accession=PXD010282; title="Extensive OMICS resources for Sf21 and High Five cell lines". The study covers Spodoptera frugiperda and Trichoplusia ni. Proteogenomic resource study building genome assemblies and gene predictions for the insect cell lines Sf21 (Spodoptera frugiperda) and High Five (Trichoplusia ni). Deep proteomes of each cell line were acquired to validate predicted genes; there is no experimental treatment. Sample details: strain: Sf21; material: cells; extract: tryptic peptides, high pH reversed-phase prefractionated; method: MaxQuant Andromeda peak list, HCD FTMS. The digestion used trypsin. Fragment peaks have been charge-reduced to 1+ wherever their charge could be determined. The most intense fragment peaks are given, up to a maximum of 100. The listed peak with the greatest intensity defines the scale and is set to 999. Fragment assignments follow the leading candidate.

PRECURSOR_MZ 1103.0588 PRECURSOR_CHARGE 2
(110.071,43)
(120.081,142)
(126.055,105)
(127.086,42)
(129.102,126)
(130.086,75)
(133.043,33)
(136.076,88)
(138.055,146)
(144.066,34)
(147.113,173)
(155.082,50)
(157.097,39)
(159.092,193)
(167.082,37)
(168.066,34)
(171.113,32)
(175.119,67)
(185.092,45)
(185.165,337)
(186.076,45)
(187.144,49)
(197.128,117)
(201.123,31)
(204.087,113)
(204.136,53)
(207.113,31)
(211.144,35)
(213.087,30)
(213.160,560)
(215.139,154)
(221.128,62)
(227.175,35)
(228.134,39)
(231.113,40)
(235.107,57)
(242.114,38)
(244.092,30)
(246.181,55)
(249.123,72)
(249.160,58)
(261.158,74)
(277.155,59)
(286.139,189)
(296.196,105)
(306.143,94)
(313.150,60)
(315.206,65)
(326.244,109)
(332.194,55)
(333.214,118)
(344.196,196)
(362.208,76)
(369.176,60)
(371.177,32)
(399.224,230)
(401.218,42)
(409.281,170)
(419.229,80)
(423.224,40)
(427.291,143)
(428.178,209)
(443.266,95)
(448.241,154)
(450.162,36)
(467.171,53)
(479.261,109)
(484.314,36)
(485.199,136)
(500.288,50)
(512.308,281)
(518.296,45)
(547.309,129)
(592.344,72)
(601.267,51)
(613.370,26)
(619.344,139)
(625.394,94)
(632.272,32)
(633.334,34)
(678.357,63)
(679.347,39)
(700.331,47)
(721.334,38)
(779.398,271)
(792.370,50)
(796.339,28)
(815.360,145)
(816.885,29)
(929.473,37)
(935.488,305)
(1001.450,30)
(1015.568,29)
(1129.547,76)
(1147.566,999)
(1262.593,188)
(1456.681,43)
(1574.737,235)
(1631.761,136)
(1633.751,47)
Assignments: 120.081 (Imm-F), 127.086 (internal GP-28), 129.102 (y1-18), 130.086 (y1-17), 147.113 (y1), 155.082 (internal GP), 157.097 (internal GV), 167.082 (internal PS-18), 185.092 (internal PS), 185.165 (a2), 187.144 (internal IT-28), 197.128 (internal IT-18), 201.123 (internal VT), 213.087 (internal DP), 213.160 (b2), 215.139 (internal IT), 221.128 (internal TF-28), 231.113 (internal TF-18), 242.114 (internal GPS), 244.092 (internal QD), 246.181 (y2), 249.123 (internal TF), 306.143 (internal TFG), 313.150 (internal PSQ), 315.206 (y3-18), 326.244 (b3), 333.214 (y3), 344.196 (internal ITF-18), 362.208 (internal ITF), 369.176 (internal PDGV), 409.281 (b4-18), 419.229 (internal ITFG), 427.291 (b4), 428.178 (internal PSQD), 448.241 (y4), 547.309 (y5), 601.267 (internal PDGVTM), 613.370 (b6-18), 779.398 (y7), 935.488 (y9), 1129.547 (y11-18), 1147.566 (y11), 1262.593 (y12), 1574.737 (y15), 1631.761 (y16)
Peptide call: LVITFGPSQDPDGVTMVDSVK
Confidence: 99%
Elemental formula: C97H157N23O33S
Calculated monoisotopic mass: 2204.1035 Da
Mass error: -0.2 ppm
Explained intensity: 62%
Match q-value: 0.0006
Observed mass: 2204.103 Da